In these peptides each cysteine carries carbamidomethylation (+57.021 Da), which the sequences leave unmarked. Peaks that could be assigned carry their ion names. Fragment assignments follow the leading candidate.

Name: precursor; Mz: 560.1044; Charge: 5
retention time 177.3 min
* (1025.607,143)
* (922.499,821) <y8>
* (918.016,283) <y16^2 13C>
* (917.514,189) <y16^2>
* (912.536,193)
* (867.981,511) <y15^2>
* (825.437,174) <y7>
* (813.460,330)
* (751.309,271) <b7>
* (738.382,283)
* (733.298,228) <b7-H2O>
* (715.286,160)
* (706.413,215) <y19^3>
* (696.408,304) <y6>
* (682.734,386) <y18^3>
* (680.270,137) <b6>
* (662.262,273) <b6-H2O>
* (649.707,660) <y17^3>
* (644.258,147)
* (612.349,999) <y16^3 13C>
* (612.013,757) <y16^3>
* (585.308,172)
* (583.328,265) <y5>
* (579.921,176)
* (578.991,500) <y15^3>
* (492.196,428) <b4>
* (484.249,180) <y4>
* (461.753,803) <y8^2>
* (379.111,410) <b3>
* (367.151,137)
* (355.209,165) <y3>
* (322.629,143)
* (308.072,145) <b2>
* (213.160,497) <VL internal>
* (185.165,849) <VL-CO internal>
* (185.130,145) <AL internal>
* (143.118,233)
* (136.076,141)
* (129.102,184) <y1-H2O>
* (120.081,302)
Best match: CM(+15.99)ALSTAVLVGEAKKWLPELVEHAK
Confidence: 99%
Modified residues: oxidation on M2
Calculated monoisotopic mass: 2795.4714 Da
Mass error: +5.1 ppm
Intensity explained: 81%
Bonds covered: 14 of 24
From protein: Methylmalonate-semialdehyde/malonate-semialdehyde dehydrogenase [acylating], mitochondrial (ALDH6A1, Q02252)
Measured neutral mass: 2795.486 Da

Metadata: The analysed material came from Homo sapiens. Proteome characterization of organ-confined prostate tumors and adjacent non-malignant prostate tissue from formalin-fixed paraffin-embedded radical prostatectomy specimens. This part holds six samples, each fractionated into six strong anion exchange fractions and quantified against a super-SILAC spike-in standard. Conditions of this sample: material: prostate tissue, FFPE radical prostatectomy; extract: whole cell protein extract, FASP digest; method: super-SILAC spike-in, SAX fractionation, Q Exactive. The sample was digested using trypsin. The fragmentation method was HCD.